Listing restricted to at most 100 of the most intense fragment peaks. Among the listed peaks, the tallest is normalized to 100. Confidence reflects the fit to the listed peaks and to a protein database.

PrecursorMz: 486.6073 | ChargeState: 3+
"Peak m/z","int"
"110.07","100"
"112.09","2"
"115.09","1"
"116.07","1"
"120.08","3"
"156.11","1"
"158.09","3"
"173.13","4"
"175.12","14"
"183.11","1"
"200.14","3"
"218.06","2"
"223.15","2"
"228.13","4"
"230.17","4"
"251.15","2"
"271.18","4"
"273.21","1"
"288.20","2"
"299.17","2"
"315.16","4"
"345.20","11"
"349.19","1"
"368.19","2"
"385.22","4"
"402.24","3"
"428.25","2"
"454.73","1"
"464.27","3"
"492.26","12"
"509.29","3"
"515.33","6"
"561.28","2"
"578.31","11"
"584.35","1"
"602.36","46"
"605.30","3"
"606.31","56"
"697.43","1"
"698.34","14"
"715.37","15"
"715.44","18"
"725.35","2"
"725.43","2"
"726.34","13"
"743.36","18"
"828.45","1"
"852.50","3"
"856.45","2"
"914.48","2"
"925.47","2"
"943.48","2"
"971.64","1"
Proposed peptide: [TMT6plex]-DFNHLSLNLR
ID confidence: 99%
Alternative assignments: none
Chemical formula: C62[13C]4H105N18[15N]O18
Theoretical neutral mass: 1456.7990 Da
Precursor error: +0.8 ppm
Matched intensity: 90%
Backbone bonds with an ion: 9 of 9
Protein: W2 domain-containing protein (NEMVEDRAFT_v1g241916, A7S047)
Peak assignments:
- 110.07: imm(H)
- 606.31: b3
- 602.36: y5
- 715.44: y6
- 743.36: b4
- 715.37: a4
- 175.12: y1
- 726.34: b4-NH3
- 492.26: b2
- 578.31: a3
- 345.20: b1
- 515.33: y4
- 385.22: y3-NH3
- 315.16: internal SLN
- 228.13: internal LN
- 230.17: tag ion
- 271.18: y2-NH3
- 402.24: y3
- 200.14: internal LN-CO
- 158.09: y1-NH3
- 464.27: a2
- 120.08: imm(F)
- 852.50: y7
- 288.20: y2
- 112.09: imm(R-NH3)
- 943.48: b6
- 925.47: b6-H2O
- 725.35: b4-H2O
- 251.15: internal HL
- 223.15: internal HL-CO
- 856.45: b5
- 428.25: internal LSLN
- 697.43: y6-H2O
- 828.45: a5
- 584.35: y5-H2O

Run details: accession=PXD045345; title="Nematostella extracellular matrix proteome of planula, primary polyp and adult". The sample under study is from Nematostella vectensis. The enzyme used for digestion was trypsin. Tandem mass spectra were obtained on Q Exactive.